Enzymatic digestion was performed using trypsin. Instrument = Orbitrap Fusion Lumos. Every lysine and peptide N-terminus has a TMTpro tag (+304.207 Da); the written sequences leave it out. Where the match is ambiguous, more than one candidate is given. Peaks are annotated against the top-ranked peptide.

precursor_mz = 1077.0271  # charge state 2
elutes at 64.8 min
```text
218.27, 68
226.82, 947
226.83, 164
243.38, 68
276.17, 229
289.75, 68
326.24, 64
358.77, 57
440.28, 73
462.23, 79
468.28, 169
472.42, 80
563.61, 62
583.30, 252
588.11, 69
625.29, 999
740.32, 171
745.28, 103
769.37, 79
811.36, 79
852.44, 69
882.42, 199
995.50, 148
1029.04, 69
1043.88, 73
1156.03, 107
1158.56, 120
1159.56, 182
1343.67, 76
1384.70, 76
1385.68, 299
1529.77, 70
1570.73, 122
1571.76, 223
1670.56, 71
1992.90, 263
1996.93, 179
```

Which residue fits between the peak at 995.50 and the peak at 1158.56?
The interval measures 163.06 and matches tyrosine (Y), residue mass 163.06.

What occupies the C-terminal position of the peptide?
Arginine, symbol R.

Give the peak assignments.
276.17 → y(2)
440.28 → a(1)
462.23 → y(4)
468.28 → b(1)
583.30 → b(2)
625.29 → y(5)
740.32 → y(6)
811.36 → y(7)
882.42 → b(5)
995.50 → b(6)
1158.56 → b(7)
1385.68 → y(12)
1570.73 → y(14)

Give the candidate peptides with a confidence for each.
YDANNIYLAAN(+0.98)YGETR (confidence 0.99)

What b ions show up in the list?
b1, b2, b5, b6 and b7.

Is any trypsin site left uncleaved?
None.

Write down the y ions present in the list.
y2, y4, y5, y6, y7, y12 and y14.